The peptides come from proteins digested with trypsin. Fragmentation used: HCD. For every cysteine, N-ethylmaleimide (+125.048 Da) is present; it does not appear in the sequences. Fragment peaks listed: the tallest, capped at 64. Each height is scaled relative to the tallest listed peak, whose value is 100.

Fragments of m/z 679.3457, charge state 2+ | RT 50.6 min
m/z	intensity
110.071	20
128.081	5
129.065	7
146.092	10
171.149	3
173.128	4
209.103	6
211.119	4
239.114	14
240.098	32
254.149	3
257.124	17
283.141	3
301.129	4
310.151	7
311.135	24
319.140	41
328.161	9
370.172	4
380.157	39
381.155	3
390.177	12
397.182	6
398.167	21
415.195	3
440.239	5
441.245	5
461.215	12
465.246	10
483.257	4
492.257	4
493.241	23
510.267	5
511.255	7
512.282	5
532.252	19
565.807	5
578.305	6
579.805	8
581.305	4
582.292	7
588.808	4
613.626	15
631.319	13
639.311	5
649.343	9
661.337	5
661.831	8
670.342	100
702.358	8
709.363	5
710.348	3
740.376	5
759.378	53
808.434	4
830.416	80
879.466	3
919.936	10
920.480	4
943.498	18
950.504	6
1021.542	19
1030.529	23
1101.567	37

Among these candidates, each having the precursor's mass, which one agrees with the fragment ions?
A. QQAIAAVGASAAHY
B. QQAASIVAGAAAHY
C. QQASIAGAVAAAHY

It's C: QQASIAGAVAAAHY. Per candidate, the matched b and y ions number 10 for A, 10 for B and 15 for C.

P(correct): 0.99
Explained peaks:
110.071  immonium H
129.065  internal AG
209.103  internal AH
239.114  b2-H2O+
240.098  b2-NH3+
257.124  b2+
301.129  y2-H2O+
310.151  b3-H2O+
311.135  b3-NH3+
319.140  y2+
328.161  b3+
390.177  y3+
397.182  b4-H2O+
398.167  b4-NH3+
415.195  b4+
461.215  y4+
510.267  b5-H2O+
511.255  b5-NH3+
532.252  y5+
579.805  b13-H2O++
581.305  b6-H2O+
582.292  b6-NH3+
588.808  b13++
631.319  y6+
639.311  b7-NH3+
670.342  precursor-H2O++
702.358  y7+
709.363  b8-H2O+
710.348  b8-NH3+
759.378  y8+
808.434  b9-H2O+
830.416  y9+
879.466  b10-H2O+
943.498  y10+
950.504  b11-H2O+
1021.542  b12-H2O+
1030.529  y11+
1101.567  y12+